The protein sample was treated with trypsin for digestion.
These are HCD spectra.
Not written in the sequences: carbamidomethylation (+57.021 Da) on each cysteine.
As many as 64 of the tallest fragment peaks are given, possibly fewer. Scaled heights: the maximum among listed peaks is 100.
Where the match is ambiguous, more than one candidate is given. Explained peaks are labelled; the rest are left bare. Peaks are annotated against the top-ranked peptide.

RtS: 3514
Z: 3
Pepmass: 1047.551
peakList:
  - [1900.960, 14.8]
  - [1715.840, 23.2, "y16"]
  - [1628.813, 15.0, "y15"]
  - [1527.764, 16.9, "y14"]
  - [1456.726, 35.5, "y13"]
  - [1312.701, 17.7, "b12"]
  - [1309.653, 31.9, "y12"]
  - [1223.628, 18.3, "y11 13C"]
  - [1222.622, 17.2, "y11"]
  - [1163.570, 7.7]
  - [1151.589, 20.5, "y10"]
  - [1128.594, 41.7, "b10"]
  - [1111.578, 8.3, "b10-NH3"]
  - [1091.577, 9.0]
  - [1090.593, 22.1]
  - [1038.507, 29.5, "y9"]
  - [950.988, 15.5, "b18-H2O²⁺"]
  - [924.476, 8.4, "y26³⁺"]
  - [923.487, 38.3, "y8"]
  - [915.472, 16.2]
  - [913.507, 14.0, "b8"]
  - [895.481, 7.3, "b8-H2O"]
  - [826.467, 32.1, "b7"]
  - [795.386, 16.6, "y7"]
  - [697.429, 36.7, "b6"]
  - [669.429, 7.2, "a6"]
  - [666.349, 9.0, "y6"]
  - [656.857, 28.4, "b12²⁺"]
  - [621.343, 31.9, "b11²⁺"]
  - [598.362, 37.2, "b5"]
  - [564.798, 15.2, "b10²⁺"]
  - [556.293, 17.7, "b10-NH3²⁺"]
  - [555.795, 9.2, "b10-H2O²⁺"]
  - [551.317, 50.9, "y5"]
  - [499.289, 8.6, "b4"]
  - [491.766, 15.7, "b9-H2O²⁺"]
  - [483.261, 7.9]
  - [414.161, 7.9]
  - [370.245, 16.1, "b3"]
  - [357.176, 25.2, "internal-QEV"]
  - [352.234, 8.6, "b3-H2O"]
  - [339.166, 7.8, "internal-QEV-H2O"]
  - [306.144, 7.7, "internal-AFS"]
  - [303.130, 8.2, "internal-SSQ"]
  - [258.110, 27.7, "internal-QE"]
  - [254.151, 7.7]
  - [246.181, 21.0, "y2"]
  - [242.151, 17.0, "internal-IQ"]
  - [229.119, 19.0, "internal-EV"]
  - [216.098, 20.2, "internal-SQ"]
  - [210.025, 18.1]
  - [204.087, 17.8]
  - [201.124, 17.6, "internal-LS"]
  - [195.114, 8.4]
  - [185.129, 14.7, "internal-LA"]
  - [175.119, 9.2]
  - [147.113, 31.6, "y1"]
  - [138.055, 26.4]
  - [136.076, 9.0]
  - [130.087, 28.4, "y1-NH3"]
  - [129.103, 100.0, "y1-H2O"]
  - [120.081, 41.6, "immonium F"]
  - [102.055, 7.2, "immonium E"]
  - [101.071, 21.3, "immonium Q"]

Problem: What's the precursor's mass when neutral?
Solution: Subtract 1.00728 from the m/z and multiply the result by 3: 3139.631 Da.

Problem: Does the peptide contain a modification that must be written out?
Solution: No, none to report.

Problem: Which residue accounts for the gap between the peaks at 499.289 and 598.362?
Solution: Peak-to-peak difference 99.073; matches valine (V), residue mass 99.068.

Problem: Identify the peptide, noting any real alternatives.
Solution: {"KIQEVVESSQLALSTAFSALDKEDTGFVK": "99%"}